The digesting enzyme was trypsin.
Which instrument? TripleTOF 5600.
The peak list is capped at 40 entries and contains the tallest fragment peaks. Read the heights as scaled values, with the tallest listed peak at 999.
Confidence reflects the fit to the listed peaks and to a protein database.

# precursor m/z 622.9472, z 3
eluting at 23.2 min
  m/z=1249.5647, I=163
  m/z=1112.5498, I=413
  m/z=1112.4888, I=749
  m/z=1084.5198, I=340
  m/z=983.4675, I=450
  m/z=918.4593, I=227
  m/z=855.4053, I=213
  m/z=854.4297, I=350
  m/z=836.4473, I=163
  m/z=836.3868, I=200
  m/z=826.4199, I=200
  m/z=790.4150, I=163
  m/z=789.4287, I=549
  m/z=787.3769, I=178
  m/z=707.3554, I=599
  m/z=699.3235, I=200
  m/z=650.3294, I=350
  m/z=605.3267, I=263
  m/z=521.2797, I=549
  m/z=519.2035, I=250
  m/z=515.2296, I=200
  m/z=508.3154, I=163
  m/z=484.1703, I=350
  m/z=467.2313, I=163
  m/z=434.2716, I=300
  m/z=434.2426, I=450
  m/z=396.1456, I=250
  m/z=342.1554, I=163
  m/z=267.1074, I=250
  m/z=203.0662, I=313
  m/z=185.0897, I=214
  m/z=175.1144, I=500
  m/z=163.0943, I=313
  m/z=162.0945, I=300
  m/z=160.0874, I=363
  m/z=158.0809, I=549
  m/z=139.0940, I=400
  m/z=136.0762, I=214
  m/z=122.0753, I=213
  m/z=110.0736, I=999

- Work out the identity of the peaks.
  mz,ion
110.07,imm H
203.07,y2-NH3+
519.20,y5+
521.28,b2+
650.33,b3+
707.36,b4+
826.42,a5+
854.43,b5+
983.47,b6+
1112.49,b7+
1249.56,b8+

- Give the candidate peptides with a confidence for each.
  (+304.21)-ESEGFEEHVPSDNS - 99%

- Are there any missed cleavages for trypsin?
  Zero missed sites.